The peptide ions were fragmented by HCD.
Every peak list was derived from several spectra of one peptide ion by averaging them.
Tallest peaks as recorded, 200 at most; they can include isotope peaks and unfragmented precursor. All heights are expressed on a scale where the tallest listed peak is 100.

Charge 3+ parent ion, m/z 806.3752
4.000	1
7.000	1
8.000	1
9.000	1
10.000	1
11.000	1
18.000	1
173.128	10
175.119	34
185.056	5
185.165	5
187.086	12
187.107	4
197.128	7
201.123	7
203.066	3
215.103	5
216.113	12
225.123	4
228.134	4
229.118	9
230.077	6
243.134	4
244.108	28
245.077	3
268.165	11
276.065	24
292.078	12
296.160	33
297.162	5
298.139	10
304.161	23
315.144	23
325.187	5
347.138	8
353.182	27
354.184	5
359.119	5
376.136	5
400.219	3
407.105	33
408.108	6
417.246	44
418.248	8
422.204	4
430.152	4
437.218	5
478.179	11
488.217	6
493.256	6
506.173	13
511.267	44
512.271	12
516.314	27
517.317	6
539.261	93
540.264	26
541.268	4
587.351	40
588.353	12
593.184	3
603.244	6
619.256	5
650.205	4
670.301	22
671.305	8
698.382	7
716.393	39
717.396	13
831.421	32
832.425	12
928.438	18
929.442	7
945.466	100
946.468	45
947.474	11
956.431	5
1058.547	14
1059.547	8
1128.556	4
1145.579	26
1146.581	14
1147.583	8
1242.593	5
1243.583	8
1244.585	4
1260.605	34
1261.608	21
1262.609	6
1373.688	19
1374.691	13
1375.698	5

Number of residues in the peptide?
21 amino acid residues.

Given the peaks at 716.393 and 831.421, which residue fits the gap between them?
The step is 115.028; aspartate (D) has residue mass 115.027 and matches it.

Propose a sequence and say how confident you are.
E(pyro)LAGWMC(cam)DVLDSINDEAVIER (0.99)

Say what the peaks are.
173.128 is SI-CO internal; 175.119 is y1; 185.056 is DS-H2O internal; 187.107 is DV-CO internal; 197.128 is a2; 201.123 is SI internal; 203.066 is DS internal; 215.103 is DV internal; 216.113 is GW-CO internal; 225.123 is b2; 228.134 is IN internal; 229.118 is LD internal; 230.077 is ND internal; 243.134 is IE internal; 244.108 is GW internal; 245.077 is DE internal; 268.165 is a3; 276.065 is C(cam)D internal; 292.078 is MC(cam) internal; 296.160 is b3; 297.162 is b3 M+1; 304.161 is y2; 315.144 is AGW internal; 325.187 is a4; 353.182 is b4; 354.184 is b4 M+1; 359.119 is NDE internal; 400.219 is y3-NH3; 407.105 is MC(cam)D internal; 408.108 is MC(cam)D internal M+1; 417.246 is y3; 418.248 is y3 M+1; 430.152 is NDEA internal; 488.217 is C(cam)DVL internal; 506.173 is MC(cam)DV internal; 511.267 is a5; 512.271 is a5 M+1; 516.314 is y4; 517.317 is y4 M+1; 539.261 is b5; 540.264 is b5 M+1; 541.268 is b5 M+2; 587.351 is y5; 588.353 is y5 M+1; 593.184 is WMC(cam)D internal; 670.301 is b6; 671.305 is b6 M+1; 698.382 is y6-H2O; 716.393 is y6; 717.396 is y6 M+1; 831.421 is y7; 832.425 is y7 M+1; 928.438 is y8-NH3; 929.442 is y8-NH3 M+1; 945.466 is y8; 946.468 is y8 M+1; 947.474 is y8 M+2; 1058.547 is y9; 1059.547 is y9 M+1; 1128.556 is y10-NH3; 1145.579 is y10; 1146.581 is y10 M+1; 1147.583 is y10 M+2; 1242.593 is y11-H2O; 1243.583 is y11-NH3; 1244.585 is y11-NH3 M+1; 1260.605 is y11; 1261.608 is y11 M+1; 1262.609 is y11 M+2; 1373.688 is y12; 1374.691 is y12 M+1; 1375.698 is y12 M+2

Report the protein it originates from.
Serine hydroxymethyltransferase (glyA, P0A825), residues 381 to 401.